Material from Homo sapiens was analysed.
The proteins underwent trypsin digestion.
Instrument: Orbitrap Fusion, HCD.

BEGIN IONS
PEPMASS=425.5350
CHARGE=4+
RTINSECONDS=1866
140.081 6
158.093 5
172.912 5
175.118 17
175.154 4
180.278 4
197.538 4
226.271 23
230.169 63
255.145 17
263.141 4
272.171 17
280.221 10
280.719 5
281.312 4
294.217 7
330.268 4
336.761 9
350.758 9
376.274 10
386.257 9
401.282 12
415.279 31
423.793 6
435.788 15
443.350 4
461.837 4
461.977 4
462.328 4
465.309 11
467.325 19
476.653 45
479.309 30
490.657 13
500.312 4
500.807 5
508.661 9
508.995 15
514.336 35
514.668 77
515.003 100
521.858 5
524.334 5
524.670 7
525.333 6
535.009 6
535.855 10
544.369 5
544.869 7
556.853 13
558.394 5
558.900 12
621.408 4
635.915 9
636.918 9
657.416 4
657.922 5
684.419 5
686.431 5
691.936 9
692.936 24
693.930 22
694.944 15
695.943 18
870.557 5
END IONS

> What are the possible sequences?
#1 [TMT6plex]-K[TMT6plex]LEQLK[TMT6plex]PR - high, 99%

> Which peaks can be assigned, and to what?
y(1)-NH3 158.093, y(1) 175.118, intact tag 230.169, y(2)-NH3 255.145, y(2) 272.171, b(1)++ 294.217, b(2)++ 350.758, b(3)++ 415.279, y(5)++ 435.788, b(6)+++ 476.653, b(4)++ 479.309, y(6)++ 500.312, b(5)++ 535.855, y(7)++ 556.853

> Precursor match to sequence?
The m/z should be 425.5354 in theory, so the error is -0.9 ppm.